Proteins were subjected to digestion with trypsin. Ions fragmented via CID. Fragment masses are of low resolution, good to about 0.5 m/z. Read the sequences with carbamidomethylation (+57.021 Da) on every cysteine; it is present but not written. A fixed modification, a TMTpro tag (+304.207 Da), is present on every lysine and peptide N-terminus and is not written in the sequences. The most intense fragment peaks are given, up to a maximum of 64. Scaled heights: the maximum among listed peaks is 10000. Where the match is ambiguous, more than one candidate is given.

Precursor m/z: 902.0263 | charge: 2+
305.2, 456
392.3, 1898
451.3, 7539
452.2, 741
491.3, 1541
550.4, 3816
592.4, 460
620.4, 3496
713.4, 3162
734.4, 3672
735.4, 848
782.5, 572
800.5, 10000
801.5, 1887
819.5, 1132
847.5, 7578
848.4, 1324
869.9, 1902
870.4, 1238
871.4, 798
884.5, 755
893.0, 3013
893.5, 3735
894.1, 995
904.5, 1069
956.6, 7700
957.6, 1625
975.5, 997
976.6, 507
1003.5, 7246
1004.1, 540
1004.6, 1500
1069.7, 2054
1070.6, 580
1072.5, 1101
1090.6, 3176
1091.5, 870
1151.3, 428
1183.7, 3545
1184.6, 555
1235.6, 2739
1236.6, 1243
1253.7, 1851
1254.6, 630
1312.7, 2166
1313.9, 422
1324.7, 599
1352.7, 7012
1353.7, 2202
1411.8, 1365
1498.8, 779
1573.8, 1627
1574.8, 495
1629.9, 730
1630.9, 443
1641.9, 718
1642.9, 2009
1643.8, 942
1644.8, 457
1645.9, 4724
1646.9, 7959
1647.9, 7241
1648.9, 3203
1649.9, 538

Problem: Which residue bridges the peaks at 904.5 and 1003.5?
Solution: gap=99.0; residue=valine (V); residue mass=99.1

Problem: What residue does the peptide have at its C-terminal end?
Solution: The residue is lysine (K).

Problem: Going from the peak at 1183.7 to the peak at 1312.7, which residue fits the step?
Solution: The residue mass of glutamate (E) is 129.0, which matches the gap of 129.0.

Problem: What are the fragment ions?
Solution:
800.5,y4
956.6,y6
847.5,b5
451.3,y1
1003.5,b7
1352.7,b10
550.4,y2
734.4,b4
1183.7,y8
620.4,b3
1090.6,b8
713.4,y3
893.0,precursor-H2O²⁺
1235.6,b9-H2O
1353.7,b10+i
1312.7,y9
1069.7,y7
392.3,b1
801.5,y4+i
1253.7,b9
957.6,y6+i
491.3,b2
1411.8,y10
848.4,b5+i
819.5,a5
1072.5,b8-H2O
904.5,b6
1091.5,b8+i
735.4,b4+i
452.2,y1+i
1254.6,b9+i
1324.7,a10
1070.6,y7+i
782.5,y4-H2O
1184.6,y8+i
592.4,a3
1313.9,y9+i

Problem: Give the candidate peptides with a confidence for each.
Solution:
1. SVENLGVSYVK, secure

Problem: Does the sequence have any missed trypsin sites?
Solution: None.

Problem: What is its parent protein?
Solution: DNA primase large subunit (PRIM2, P49643), residues 55 to 65.